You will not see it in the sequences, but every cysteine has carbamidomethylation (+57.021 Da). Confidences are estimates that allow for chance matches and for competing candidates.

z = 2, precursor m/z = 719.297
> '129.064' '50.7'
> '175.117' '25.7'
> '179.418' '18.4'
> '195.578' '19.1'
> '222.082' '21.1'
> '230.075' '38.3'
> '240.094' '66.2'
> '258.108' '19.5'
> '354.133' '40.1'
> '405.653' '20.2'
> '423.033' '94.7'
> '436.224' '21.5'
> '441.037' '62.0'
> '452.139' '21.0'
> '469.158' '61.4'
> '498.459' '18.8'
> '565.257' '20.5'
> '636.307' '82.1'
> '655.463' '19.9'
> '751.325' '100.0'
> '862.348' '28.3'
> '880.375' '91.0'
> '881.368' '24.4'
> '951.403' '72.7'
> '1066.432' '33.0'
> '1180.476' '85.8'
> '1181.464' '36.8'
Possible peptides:
- EQNDAEDAENFR 0.99
Modified residues: none | Monoisotopic mass: 1436.5804 Da | Intensity explained: 66% | Bond coverage: 9 of 11 | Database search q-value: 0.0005 | Precursor neutral mass: 1436.579 Da | Residues the ladder does not order: E1-Q2, N10-F11
Peaks accounted for: y(1) = 175.117; internal ND = 230.075; b(2)-H2O = 240.094; b(2) = 258.108; b(3)-H2O = 354.133; y(3) = 436.224; b(4)-H2O = 469.158; y(4) = 565.257; y(5) = 636.307; y(6) = 751.325; y(7)-H2O = 862.348; y(7) = 880.375; y(8) = 951.403; y(9) = 1066.432; y(10) = 1180.476

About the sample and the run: The sample: organism: Nicotiana benthamiana. Cleavage enzyme: trypsin. The fragmentation method was HCD, and the measurements were made on Orbitrap Exploris 480.